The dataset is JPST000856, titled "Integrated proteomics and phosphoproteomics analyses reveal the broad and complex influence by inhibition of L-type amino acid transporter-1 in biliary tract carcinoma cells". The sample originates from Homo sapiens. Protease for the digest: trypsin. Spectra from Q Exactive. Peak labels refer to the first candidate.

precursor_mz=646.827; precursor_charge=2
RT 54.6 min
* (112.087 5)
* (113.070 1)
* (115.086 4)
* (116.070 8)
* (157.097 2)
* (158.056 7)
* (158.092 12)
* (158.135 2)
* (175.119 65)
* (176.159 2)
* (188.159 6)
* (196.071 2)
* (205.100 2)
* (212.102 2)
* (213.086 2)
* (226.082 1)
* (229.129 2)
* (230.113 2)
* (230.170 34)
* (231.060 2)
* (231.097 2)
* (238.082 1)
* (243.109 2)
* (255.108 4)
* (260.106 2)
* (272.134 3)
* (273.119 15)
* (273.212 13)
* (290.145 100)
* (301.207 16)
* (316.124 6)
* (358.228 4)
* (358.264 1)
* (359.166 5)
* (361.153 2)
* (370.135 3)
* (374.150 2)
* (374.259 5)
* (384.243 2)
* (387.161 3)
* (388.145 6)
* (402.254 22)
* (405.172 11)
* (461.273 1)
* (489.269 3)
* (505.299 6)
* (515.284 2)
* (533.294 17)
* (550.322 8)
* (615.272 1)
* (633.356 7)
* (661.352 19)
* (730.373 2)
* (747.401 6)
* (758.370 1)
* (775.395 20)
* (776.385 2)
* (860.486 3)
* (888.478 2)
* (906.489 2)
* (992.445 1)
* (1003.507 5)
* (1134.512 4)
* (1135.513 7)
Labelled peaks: 290.145 -> y2; 175.119 -> y1; 230.170 -> whole tag; 402.254 -> b2; 775.395 -> b5; 661.352 -> b4; 533.294 -> b3; 301.207 -> b1; 273.119 -> y2-NH3; 273.212 -> a1; 158.092 -> y1-NH3; 405.172 -> y3; 633.356 -> a4; 505.299 -> a3; 388.145 -> y3-NH3; 747.401 -> a5; 374.259 -> a2; 1003.507 -> b7; 112.087 -> immonium R-NH3; 272.134 -> y2-H2O; 387.161 -> y3-H2O; 860.486 -> a6; 260.106 -> int MQ; 888.478 -> b6; 384.243 -> b2-H2O; 243.109 -> int QN; 515.284 -> b3-H2O; 231.060 -> int N(+0.98)D; 374.150 -> int MQN; 361.153 -> int TMQ; 758.370 -> b5-NH3; 992.445 -> y8; 615.272 -> y5-NH3
Plausible peptides:
#1 (+229.16)-ATMQNLN(+0.98)DR (secure, 99%)
Calculated monoisotopic mass: 1291.6393 Da | Share of listed intensity explained: 81% | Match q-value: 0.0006